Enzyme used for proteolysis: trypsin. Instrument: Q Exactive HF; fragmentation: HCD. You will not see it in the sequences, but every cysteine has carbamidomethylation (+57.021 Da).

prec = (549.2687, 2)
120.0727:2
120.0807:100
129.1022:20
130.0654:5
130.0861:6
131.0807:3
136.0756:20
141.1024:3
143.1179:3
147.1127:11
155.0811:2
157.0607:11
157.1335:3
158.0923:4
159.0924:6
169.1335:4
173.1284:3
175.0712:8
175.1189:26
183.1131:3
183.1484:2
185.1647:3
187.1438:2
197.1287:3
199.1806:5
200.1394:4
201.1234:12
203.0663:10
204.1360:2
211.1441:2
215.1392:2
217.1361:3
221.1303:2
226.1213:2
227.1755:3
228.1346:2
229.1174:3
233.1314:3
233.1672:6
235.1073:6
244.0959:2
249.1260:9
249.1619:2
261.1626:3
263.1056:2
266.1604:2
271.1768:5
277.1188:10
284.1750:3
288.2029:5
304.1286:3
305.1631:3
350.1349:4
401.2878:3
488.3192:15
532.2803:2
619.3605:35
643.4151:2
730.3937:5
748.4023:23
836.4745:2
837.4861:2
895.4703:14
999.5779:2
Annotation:
  120.08 F immonium
  619.36 y5
  175.12 y1
  748.40 y6
  488.32 y4
  895.47 y7
  201.12 internal SI
  203.07 b2
  277.12 internal FE
  175.07 a2
  271.18 y2-NH3
  730.39 y6-H2O
  288.20 y2
  199.18 internal IL-CO
  158.09 y1-NH3
  350.13 b3
  173.13 internal SI-CO
  183.11 internal SI-H2O
  227.18 internal IL
  401.29 y3
Match: SDFEMSILR (99%)
Modified residues: none | Monoisotopic mass: 1096.5223 Da | Precursor error: +0.5 ppm | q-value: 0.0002 | Observed mass: 1096.523 Da